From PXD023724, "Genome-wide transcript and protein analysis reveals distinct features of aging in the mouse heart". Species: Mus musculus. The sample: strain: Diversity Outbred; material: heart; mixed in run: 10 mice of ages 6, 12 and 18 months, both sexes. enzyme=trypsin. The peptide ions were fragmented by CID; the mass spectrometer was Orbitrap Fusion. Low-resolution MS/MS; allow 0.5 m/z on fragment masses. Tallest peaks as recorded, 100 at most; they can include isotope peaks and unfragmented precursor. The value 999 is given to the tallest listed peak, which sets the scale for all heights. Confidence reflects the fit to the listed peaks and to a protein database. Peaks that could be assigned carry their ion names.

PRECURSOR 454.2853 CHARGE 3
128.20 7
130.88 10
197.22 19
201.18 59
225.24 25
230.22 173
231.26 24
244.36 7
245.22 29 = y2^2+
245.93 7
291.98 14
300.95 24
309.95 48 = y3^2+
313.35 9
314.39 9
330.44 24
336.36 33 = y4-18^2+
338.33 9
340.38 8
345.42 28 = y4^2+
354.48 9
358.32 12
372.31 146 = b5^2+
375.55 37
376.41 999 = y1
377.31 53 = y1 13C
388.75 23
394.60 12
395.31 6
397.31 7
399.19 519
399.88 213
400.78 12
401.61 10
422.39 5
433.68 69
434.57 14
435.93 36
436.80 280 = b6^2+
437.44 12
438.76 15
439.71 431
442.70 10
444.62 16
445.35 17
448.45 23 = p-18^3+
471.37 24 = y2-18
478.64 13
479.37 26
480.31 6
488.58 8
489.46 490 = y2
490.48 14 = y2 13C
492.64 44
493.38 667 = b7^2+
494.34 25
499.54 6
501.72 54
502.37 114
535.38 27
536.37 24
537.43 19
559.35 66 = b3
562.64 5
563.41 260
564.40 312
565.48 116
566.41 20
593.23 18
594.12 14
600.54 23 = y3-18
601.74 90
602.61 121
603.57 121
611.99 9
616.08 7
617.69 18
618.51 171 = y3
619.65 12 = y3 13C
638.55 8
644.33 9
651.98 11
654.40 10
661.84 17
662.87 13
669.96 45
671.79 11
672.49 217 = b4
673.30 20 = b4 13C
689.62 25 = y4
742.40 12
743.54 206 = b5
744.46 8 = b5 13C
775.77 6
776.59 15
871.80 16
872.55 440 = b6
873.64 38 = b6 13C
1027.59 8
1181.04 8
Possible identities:
1) [TMT6plex]-LSEIAELK[TMT6plex] 0.99
Explained intensity: 53% | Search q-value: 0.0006 | Protein: Spectrin alpha chain, erythrocytic 1 (Spta1, P08032) | Measured neutral mass: 1359.834 Da